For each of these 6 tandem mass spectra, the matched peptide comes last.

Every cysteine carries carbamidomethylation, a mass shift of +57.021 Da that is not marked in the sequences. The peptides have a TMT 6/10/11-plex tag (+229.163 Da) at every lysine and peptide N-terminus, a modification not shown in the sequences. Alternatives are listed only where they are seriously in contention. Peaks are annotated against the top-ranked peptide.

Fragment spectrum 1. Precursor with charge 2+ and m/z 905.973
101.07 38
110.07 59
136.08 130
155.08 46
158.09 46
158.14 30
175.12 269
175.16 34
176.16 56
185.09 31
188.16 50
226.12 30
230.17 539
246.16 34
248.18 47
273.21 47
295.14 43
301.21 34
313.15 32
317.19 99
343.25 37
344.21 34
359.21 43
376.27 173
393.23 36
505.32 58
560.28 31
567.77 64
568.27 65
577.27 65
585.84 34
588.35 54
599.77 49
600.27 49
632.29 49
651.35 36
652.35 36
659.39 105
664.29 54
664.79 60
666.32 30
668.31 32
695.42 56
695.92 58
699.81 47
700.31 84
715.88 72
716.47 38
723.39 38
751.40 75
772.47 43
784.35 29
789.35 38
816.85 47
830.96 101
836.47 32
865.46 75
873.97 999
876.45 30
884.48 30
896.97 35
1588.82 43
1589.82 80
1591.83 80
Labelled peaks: {"y1 +R": 175.12, "y2 +A": 246.16, "y3 +A": 317.19, "y5 +ME": 577.27, "b1 +E": 359.21, "b2 +K": 716.47, "y1-17": 158.09, "y7-64": 789.35, "p-64^2": 873.97, "p-18^2": 896.97, "cleaved tag": 230.17}
Candidates: {"EKLEM(ox)EMEAAR": 0.90}
Matched intensity: 44%
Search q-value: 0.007
Taxon: Mus musculus

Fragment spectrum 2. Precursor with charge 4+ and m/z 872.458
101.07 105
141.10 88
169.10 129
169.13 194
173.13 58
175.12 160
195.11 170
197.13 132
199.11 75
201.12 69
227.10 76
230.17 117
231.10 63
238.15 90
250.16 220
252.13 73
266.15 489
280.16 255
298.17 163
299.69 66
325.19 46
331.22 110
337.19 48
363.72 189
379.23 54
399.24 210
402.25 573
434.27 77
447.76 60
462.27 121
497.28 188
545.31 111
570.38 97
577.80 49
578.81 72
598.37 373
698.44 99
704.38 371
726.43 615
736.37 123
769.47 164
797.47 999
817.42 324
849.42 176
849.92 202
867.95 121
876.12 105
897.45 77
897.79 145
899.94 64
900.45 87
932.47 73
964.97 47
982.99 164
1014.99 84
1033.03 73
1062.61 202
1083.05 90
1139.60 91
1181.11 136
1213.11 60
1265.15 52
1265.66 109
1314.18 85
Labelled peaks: {"y1 +R": 175.12, "y5": 497.28, "y11^2": 578.81, "y14^2 +PAM(ox)": 736.37, "y16^2 +PE": 849.42, "y17^2 +T": 899.94, "y19^2 +TE": 1014.99, "y23^2": 1213.11, "y26^3 +PPA": 897.45, "b1 +T": 331.22, "b2 +A": 402.25, "b4 +PV": 598.37, "b5 +Q": 726.43, "b6 +A": 797.47, "b9 +PPA": 1062.61, "y11-17": 1139.60, "y14-64^2": 704.38, "y16-64^2": 817.42, "y17-64^2": 867.95, "y19-64^2": 982.99, "y23-64^2": 1181.11, "a4": 570.38, "a5": 698.44, "a6": 769.47, "int AP-28": 141.10, "int AP": 169.10, "int PV-28": 169.13, "int VT-28": 173.13, "int PP": 195.11, "int PV": 197.13, "int TP": 199.11, "int VT": 201.12, "int PE": 227.10, "int TE": 231.10, "int PPG": 252.13, "int APP": 266.15, "int PVT-18": 280.16, "int PVT": 298.17, "int PVQ": 325.19, "int APPA": 337.19, "int PPAPV": 462.27, "imm Q": 101.07, "cleaved tag": 230.17, "y16^2 iso1": 849.92, "y26^3 iso1": 897.79, "y17^2 iso1": 900.45}
Candidates: {"TAPVQAPPAPVTVTETPEPAM(ox)PSGVYRPPGAR": 0.90}
Matched intensity: 83%
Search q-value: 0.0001
Taxon: Mus musculus

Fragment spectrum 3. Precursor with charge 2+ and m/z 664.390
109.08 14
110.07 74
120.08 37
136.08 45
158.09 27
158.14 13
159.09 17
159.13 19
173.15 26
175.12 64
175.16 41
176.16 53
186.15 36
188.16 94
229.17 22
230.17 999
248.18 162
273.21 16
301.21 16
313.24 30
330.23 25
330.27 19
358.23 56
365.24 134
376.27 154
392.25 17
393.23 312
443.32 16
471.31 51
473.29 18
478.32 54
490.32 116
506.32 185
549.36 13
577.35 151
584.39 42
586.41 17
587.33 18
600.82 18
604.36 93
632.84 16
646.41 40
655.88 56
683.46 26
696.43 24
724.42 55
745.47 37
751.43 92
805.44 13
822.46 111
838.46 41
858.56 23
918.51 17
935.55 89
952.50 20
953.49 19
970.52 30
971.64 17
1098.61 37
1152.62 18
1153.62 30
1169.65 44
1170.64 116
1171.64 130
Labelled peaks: {"y1 +K": 376.27, "y2 +N": 490.32, "y3 +N": 604.36, "y4 +F": 751.43, "y5 +A": 822.46, "y6 +L": 935.55, "b1 +Y": 393.23, "b2 +L": 506.32, "b3 +A": 577.35, "b4 +F": 724.42, "b5 +N": 838.46, "b6 +N": 952.50, "y2-17": 473.29, "y3-17": 587.33, "y5-17": 805.44, "y6-17": 918.51, "a1": 365.24, "a2": 478.32, "a3": 549.36, "a4": 696.43, "p-17^2": 655.88, "imm F": 120.08, "imm Y": 136.08, "cleaved tag": 230.17}
Candidates: {"YLAFNNK": 0.99}
Matched intensity: 65%
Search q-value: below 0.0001
Taxon: Mus musculus

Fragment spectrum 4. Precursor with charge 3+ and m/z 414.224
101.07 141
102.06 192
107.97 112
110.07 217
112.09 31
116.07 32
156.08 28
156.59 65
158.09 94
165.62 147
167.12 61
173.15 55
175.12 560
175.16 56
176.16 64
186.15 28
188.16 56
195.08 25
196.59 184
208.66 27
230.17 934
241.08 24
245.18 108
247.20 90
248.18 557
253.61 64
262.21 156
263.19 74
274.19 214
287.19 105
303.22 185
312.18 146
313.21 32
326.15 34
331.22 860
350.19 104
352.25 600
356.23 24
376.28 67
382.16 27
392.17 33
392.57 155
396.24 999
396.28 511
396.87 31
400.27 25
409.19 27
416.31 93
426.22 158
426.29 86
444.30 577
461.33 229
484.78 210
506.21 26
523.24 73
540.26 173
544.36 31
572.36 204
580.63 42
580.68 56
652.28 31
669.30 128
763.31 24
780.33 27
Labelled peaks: {"y1 +R": 175.12, "y2 +H": 312.18, "y2^2": 156.59, "y3 +N": 426.22, "y4 +N": 540.26, "y5 +E": 669.30, "b1 +T": 331.22, "b2 +L": 444.30, "b3 +Q": 572.36, "y1-17": 158.09, "y3-17": 409.19, "y4-17": 523.24, "y5-17": 652.28, "y5-18^2": 326.15, "y6-17": 780.33, "b2-18": 426.29, "a1": 303.22, "a2": 416.31, "a3": 544.36, "imm Q": 101.07, "imm E": 102.06, "imm H": 110.07, "imm R-17": 112.09, "cleaved tag": 230.17}
Candidates: {"TLQENNHR": 0.99}
Matched intensity: 48%
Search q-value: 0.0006
Taxon: Mus musculus

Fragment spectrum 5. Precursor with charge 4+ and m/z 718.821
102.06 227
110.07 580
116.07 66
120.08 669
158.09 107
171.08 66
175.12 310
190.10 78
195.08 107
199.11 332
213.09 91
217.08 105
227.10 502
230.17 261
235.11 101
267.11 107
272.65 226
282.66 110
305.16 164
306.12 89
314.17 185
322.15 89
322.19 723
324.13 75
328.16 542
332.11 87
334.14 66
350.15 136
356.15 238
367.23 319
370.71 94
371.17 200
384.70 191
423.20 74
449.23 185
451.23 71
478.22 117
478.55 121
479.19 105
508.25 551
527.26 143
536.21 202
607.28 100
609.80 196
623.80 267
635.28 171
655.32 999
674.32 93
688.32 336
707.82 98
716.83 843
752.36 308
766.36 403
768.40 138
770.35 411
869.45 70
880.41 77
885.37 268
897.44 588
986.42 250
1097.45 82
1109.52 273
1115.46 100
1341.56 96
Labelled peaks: {"y1 +R": 175.12, "y2 +F": 322.19, "y3 +E": 451.23, "y4 +G": 508.25, "y6 +DF": 770.35, "y7 +D": 885.37, "y8 +T": 986.42, "y9 +E": 1115.46, "y11 +PE": 1341.56, "b1 +H": 367.23, "b2 +C": 527.26, "b3 +Q": 655.32, "b3^2": 328.16, "b4 +L": 768.40, "b4^2": 384.70, "b5 +E": 897.44, "b5^2": 449.23, "b7 +PD": 1109.52, "b8^2 +H": 623.80, "b9^2 +E": 688.32, "b10^2 +G": 716.83, "b10^3": 478.22, "b11^2 +V": 766.36, "y1-17": 158.09, "y2-17": 305.16, "y9-18": 1097.45, "b5-17": 880.41, "b10-18^2": 707.82, "a5": 869.45, "int EP-28": 199.11, "int PD": 213.09, "int TD": 217.08, "int EP": 227.10, "int HE": 267.11, "int HEG-18": 306.12, "int HEG": 324.13, "int TDD": 332.11, "int FGE": 334.14, "int PDH": 350.15, "int PEE": 356.15, "int HEGV": 423.20, "int EPDH": 479.19, "int PDHEG": 536.21, "int PDHEGV": 635.28, "imm E": 102.06, "imm H": 110.07, "imm F": 120.08, "cleaved tag": 230.17, "b10^3 iso1": 478.55}
Candidates: {"HCQLEPDHEGVPEETDDFGEFR": 0.98}
Matched intensity: 87%
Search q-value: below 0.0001
Taxon: Mus musculus

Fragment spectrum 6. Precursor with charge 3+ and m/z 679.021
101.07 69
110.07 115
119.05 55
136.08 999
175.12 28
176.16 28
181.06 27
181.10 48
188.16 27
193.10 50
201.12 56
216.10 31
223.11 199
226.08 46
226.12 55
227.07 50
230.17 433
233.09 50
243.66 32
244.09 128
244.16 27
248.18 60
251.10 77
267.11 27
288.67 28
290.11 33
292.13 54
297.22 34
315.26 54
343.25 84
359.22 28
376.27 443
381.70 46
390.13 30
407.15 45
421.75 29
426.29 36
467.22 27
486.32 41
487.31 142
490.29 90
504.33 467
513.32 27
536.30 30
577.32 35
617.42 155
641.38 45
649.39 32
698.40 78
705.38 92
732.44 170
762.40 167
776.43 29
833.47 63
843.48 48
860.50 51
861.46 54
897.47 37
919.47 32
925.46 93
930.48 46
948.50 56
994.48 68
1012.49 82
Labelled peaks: {"y1 +K": 376.27, "y2 +Q": 504.33, "y3 +I": 617.42, "y4 +D": 732.44, "y5 +Q": 860.50, "b1 +L": 343.25, "b2 +M(ox)": 490.29, "b3 +S": 577.32, "b4 +Q": 705.38, "b5 +G": 762.40, "b6 +Y": 925.46, "b7 +S": 1012.49, "y2-18": 486.32, "y2-17": 487.31, "y2-17^2": 244.16, "y5-17": 843.48, "y5-18^2": 421.75, "b2-64": 426.29, "b3-64": 513.32, "b4-64": 641.38, "b5-64": 698.40, "b6-64": 861.46, "b7-64": 948.50, "b7-18": 994.48, "a1": 315.26, "a6": 897.47, "int SQ": 216.10, "int YS-28": 223.11, "int YS-18": 233.09, "int QD": 244.09, "int YS": 251.10, "int YQ": 292.13, "int YQD": 407.15, "imm Q": 101.07, "imm Y": 136.08, "cleaved tag": 230.17}
Candidates: {"LM(ox)SQGYSYQDIQK": 0.99}
Matched intensity: 80%
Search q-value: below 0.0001
Taxon: Mus musculus

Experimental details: The origin of the sample is Mus musculus. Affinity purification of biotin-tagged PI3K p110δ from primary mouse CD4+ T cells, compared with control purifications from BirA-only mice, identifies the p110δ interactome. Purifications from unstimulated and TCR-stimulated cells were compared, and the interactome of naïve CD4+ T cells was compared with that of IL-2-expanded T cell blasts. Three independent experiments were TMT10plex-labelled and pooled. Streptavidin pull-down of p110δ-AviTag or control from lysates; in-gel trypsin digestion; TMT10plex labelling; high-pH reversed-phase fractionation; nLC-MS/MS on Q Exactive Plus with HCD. Conditions of this sample: material: CD4+ T cell blasts; extract: streptavidin affinity purification; mixed: p110δ-AviTag vs control pull-down, unstimulated vs TCR-stimulated. Protease: trypsin. Mass spectrometer: Q Exactive Plus. Fragmentation method: HCD.